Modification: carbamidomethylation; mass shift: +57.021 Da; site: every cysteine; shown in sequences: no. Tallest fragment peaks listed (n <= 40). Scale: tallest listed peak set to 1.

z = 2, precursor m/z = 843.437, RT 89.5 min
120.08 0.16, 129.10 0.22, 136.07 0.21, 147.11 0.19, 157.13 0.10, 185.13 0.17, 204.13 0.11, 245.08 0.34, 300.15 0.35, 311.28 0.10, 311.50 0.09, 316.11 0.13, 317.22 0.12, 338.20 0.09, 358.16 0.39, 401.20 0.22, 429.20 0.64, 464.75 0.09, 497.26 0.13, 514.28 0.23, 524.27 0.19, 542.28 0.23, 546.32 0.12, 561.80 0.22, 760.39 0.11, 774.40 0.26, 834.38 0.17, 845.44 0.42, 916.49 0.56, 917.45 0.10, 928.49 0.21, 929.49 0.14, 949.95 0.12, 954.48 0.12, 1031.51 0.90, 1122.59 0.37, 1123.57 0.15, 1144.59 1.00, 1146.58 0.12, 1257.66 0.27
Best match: LAN(+0.98)EILDAANNTGAAVK
Chance of being right: 0.99
Monoisotopic mass: 1684.8632 Da
Share of listed intensity explained: 66%
Bond coverage: 11 of 16
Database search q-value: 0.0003
Neutral mass: 1684.859 Da
Order taken from the database: L1-A2, T12-A14, A15-V16
Annotation:
120.08 0.16 ?, 129.10 0.22 y1-H2O+, 136.07 0.21 ?, 147.11 0.19 y1+, 157.13 0.10 a2+, 185.13 0.17 b2+, 204.13 0.11 ?, 245.08 0.34 int. N(+0.98)E, 300.15 0.35 b3+, 311.28 0.10 ?, 311.50 0.09 ?, 316.11 0.13 int. AN(+0.98)E, 317.22 0.12 y3+, 338.20 0.09 ?, 358.16 0.39 int. N(+0.98)EI, 401.20 0.22 a4+, 429.20 0.64 b4+, 464.75 0.09 ?, 497.26 0.13 ?, 514.28 0.23 ?, 524.27 0.19 b5-H2O+, 542.28 0.23 b5+, 546.32 0.12 y6+, 561.80 0.22 ?, 760.39 0.11 ?, 774.40 0.26 y8+, 834.38 0.17 ?, 845.44 0.42 y9+, 916.49 0.56 y10+, 917.45 0.10 ?, 928.49 0.21 ?, 929.49 0.14 ?, 949.95 0.12 ?, 954.48 0.12 ?, 1031.51 0.90 y11+, 1122.59 0.37 ?, 1123.57 0.15 ?, 1144.59 1.00 y12+, 1146.58 0.12 ?, 1257.66 0.27 ?

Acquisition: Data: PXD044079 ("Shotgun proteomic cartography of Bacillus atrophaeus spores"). The biological source of the sample is Bacillus atrophaeus ATCC 9372. Cleaved with trypsin. Run on Q Exactive HF.